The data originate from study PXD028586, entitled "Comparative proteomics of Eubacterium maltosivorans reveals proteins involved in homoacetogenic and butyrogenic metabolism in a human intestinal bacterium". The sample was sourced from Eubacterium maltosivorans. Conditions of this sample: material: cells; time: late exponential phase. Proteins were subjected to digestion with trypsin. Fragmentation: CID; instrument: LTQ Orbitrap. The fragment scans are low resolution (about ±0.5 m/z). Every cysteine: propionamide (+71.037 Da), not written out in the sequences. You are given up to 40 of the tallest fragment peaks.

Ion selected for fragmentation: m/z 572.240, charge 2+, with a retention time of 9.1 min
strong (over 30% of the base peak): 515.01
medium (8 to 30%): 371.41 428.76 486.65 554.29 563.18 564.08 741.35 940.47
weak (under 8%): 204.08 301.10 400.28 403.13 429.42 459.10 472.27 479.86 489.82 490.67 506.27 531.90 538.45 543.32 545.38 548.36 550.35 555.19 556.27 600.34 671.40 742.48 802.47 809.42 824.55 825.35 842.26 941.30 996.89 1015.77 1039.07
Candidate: DGDDSRYMGK (99%)
Molecular formula: C45H70N14O19S | Calculated monoisotopic mass: 1142.4662 Da | Intensity explained: 62% | Protein's organism: Eubacterium maltosivorans | Observed mass: 1142.465 Da | Residues whose order the peaks leave open: S5-Y7, G9-K10
Peak annotations:
y2: 204.08
y6: 741.35
y6(2+): 371.41
y7(2+): 428.76
y8(2+): 486.65
y9(2+): 515.01
b4: 403.13
b7: 809.42
b8: 940.47
b5-H2O: 472.27
parent-H2O(2+): 563.18
y6 13C: 742.48
b8 13C: 941.30